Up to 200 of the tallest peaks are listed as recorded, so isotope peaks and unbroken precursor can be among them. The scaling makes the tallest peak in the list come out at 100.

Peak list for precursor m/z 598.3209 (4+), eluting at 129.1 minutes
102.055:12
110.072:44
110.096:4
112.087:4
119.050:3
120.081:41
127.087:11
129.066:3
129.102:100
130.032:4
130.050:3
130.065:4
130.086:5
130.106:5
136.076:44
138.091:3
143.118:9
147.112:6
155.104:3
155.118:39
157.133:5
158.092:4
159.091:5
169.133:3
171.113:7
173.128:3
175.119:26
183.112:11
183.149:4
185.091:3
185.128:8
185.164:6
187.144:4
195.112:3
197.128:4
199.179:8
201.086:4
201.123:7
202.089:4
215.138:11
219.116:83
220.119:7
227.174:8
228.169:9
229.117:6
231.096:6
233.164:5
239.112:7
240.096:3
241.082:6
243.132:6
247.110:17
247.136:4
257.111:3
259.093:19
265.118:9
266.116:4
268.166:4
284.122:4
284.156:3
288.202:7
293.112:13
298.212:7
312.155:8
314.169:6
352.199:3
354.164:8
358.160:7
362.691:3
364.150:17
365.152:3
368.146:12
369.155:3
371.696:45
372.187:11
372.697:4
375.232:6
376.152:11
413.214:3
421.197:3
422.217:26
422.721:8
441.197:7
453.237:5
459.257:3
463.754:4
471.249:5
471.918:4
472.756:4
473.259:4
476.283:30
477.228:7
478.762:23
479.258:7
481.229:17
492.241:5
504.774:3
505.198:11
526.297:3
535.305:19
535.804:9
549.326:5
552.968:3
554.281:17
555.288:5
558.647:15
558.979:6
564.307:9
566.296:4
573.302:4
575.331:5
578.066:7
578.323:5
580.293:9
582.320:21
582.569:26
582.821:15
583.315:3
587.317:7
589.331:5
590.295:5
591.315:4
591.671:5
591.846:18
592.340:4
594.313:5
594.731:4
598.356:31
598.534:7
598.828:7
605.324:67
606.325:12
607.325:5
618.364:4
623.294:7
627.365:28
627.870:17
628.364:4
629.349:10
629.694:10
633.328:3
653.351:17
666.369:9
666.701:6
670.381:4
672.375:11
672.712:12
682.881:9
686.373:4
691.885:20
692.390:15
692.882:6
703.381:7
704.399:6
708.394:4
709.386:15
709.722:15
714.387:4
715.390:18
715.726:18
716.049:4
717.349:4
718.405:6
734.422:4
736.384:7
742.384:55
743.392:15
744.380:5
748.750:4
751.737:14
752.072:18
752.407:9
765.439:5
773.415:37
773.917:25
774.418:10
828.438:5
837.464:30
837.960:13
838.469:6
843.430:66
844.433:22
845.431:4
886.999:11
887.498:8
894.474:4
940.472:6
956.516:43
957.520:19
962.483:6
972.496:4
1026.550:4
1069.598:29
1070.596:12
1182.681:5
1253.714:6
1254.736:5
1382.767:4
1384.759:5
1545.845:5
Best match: M[Oxidation]VEEIVKYEALLLTHETSIR, probability 0.99
Modifications: oxidation on M1
Formula: C106H176N26O34S
Monoisotopic mass: 2389.2563 Da
Matched intensity: 65%
Protein match: Fibrinogen gamma chain (Fgg, Q8VCM7)
Position in protein: 114-133
Order not shown by the fragments: M1-V2
Marked peaks: a2 at 219.12; y5 at 605.32; y7 at 843.43; y6 at 742.38; y6^2 at 371.70; Imm-Y at 136.08; Imm-H at 110.07; y8 at 956.52; y13^2 at 773.42; y14^2 at 837.46; y4 at 476.28; y9 at 1069.60; y11^2 at 627.37; y7^2 at 422.22; y1 at 175.12; parent-64^4 isotope at 582.57; y13^2 isotope at 773.92; y8^2 at 478.76; y7 isotope at 844.43; parent-64^4 at 582.32; y12^2 at 691.89; y8 isotope at 957.52; int(EE) at 259.09; y9^2 at 535.31; y18^3 at 715.39; y10^2 at 591.85; y18^3 isotope at 715.73; int(YEA) at 364.15; b2 at 247.11; b6-64 at 653.35; b5-64 at 554.28; y11^2 isotope at 627.87; parent-64^4 2nd isotope at 582.82; y6 isotope at 743.39; y12^2 isotope at 692.39; y14^3 at 558.65; y14^2 isotope at 837.96; int(YE) at 293.11; y9 isotope at 1070.60; Imm-E at 102.06; y5 isotope at 606.33; y17^3 isotope at 672.71; y17^3 at 672.38; b2-64 at 183.11; y15^2 at 887.00; b3 at 376.15; int(LT) at 215.14; b4 at 505.20; y13^2 2nd isotope at 774.42; int(YE-28) at 265.12; y12-18^2 at 682.88; int(VK) at 228.17; y9^2 isotope at 535.80; int(LL-28) at 199.18; y7^2 isotope at 422.72; int(AL) at 185.13; y15^2 isotope at 887.50; b3-64 at 312.16; int(LL) at 227.17; y2 at 288.20; int(ALL) at 298.21; a2 isotope at 220.12; b4-64 at 441.20; int(TH) at 239.11; int(SI) at 201.12; y5-18 at 587.32; int(VEE) at 358.16; int(EE-18) at 241.08; int(EAL) at 314.17; y3 at 375.23; y11 at 1253.71; int(ET) at 231.10; int(VE) at 229.12; y14^3 isotope at 558.98; int(EI) at 243.13; y10 at 1182.68; y15^3 at 591.67; int(AL-28) at 157.13; int(KYEA) at 492.24; b5-64 isotope at 555.29; y5 2nd isotope at 607.33; int(LT-18) at 197.13; int(EA) at 201.09; b6 at 717.35; y7 2nd isotope at 845.43; int(LT-28) at 187.14; y11-18^2 at 618.36; y12 at 1382.77; Imm-R-17 at 112.09; y1-17 at 158.09; y4-17 at 459.26; int(YEA) isotope at 365.15; y7-18^2 at 413.21; y6-18^2 at 362.69; int(LTH) at 352.20; y9-18^2 at 526.30; int(SI-28) at 173.13

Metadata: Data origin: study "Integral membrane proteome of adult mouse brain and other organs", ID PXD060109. Species sampled: Mus musculus. The sample: genotype: wild type; material: heart; extract: integral membrane fraction (carbonate-extracted); time: adult. The proteins had been digested by trypsin.